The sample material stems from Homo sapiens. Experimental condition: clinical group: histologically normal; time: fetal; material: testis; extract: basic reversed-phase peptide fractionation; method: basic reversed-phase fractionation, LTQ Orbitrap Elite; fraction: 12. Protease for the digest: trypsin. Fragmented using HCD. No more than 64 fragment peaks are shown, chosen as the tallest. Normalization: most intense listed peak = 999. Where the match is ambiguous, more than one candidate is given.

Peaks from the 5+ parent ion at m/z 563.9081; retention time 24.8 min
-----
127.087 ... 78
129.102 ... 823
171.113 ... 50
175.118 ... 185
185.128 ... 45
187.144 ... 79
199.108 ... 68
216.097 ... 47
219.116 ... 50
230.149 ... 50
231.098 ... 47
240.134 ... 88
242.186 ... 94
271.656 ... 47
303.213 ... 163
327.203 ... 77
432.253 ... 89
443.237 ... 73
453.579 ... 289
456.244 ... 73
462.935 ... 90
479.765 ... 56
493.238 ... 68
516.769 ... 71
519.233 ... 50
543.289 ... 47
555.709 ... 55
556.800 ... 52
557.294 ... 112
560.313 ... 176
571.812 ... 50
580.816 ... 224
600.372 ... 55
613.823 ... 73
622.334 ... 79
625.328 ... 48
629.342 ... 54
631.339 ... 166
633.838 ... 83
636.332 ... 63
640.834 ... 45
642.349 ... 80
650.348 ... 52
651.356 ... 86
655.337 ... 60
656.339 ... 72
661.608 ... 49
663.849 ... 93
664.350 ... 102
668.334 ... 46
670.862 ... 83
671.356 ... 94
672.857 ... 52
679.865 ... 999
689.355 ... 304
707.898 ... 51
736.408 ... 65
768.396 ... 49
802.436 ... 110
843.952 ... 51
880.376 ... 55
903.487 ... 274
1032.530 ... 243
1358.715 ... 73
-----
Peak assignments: a1 (129.102), PT-CO internal (171.113), y1 (175.118), PT internal (199.108), NT internal (216.097), KT internal (230.149), TE internal (231.098), y4-H2O 2+ (271.656), y2 (303.213), PTK internal (327.203), y3 (432.253), y7-H2O 2+ (443.237), y11 3+ (453.579), PTKE internal (456.244), y8 2+ (516.769), y4-NH3 (543.289), b9-NH3 2+ (556.800), PTKET internal (557.294), y4 (560.313), y9-H2O 2+ (571.812), y9 2+ (580.816), b10-NH3 2+ (613.823), b10 2+ (622.334), y10 2+ (631.339), b11-H2O 2+ (663.849), b11-NH3 2+ (664.350), y11-H2O 2+ (670.862), b11 2+ (672.857), y11 2+ (679.865), y5 (689.355), y12 2+ (736.408), y6 (802.436), y14 2+ (843.952), y7 (903.487), y8 (1032.530), y11 (1358.715)
Top candidate: [Carbamyl]-LKKTETQEKNTLPTKETIEQEKR [probable, 95%]
Mods: carbamylation on the N-terminus
Monoisotopic mass: 2814.5087 Da
Matched intensity: 76%
Protein match: Thymosin beta-10 (TMSB10, P63313)
Protein positions: 18-40
Organism: Homo sapiens